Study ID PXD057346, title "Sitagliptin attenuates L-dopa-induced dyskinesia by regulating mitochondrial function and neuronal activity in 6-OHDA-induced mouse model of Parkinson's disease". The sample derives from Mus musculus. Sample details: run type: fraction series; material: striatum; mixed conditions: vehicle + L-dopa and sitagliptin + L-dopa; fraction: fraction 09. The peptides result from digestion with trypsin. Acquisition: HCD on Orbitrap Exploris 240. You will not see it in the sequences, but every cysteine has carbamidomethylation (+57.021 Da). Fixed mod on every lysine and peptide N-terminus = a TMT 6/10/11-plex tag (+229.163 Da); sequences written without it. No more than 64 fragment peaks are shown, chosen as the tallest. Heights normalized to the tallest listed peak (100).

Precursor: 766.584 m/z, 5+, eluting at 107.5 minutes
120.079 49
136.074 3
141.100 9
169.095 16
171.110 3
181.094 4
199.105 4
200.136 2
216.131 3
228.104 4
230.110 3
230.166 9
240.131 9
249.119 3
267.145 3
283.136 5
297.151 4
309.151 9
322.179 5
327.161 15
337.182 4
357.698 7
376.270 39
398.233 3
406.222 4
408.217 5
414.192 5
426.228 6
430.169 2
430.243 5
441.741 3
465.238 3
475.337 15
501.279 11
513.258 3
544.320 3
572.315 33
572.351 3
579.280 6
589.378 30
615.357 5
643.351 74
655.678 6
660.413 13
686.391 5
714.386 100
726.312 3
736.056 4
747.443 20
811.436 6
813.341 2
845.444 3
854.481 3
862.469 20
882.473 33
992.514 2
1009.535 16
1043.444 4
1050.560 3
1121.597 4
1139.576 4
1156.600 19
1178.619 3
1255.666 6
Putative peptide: AEAAAAPAPAAGPGQM(+15.99)SFTFASPTQVFFDSANVK - 75%; else AEAAAAPAPAAGP(+15.99)GQMSFTFASPTQVFFDSANVK - 20%
Same sequence; the site is what is uncertain.
Protein: ATP synthase F(1) complex subunit delta, mitochondrial (Atp5f1d, Q9D3D9)
Location: 23-56
Organism: Mus musculus
Assignments under the best match:
120.079 49 imm(F)
136.074 3 unassigned
141.100 9 internal AP-CO
169.095 16 internal AP
171.110 3 internal PT-CO
181.094 4 internal PT-H2O
199.105 4 internal PT
200.136 2 unassigned
216.131 3 unassigned
228.104 4 unassigned
230.110 3 internal TQ
230.166 9 tag ion
240.131 9 internal AAP
249.119 3 internal FT
267.145 3 unassigned
283.136 5 internal PGQ
297.151 4 internal PAAG
309.151 9 internal PTQ-H2O
322.179 5 unassigned
327.161 15 internal PTQ
337.182 4 internal APAP
357.698 7 unassigned
376.270 39 y1
398.233 3 unassigned
406.222 4 unassigned
408.217 5 internal PAPAA
414.192 5 internal SPTQ
426.228 6 internal PTQV
430.169 2 internal PGQM(+15.99)
430.243 5 b2
441.741 3 unassigned
465.238 3 internal PAPAAG
475.337 15 y2
501.279 11 b3
513.258 3 unassigned
544.320 3 a4
572.315 33 b4
572.351 3 y3-NH3
579.280 6 unassigned
589.378 30 y3
615.357 5 a5
643.351 74 b5
655.678 6 unassigned
660.413 13 y4
686.391 5 a6
714.386 100 b6
726.312 3 unassigned
736.056 4 unassigned
747.443 20 y5
811.436 6 b7
813.341 2 unassigned
845.444 3 y6-NH3
854.481 3 a8
862.469 20 y6
882.473 33 b8
992.514 2 y7-NH3
1009.535 16 y7
1043.444 4 unassigned
1050.560 3 b10
1121.597 4 b11
1139.576 4 y8-NH3
1156.600 19 y8
1178.619 3 b12
1255.666 6 y9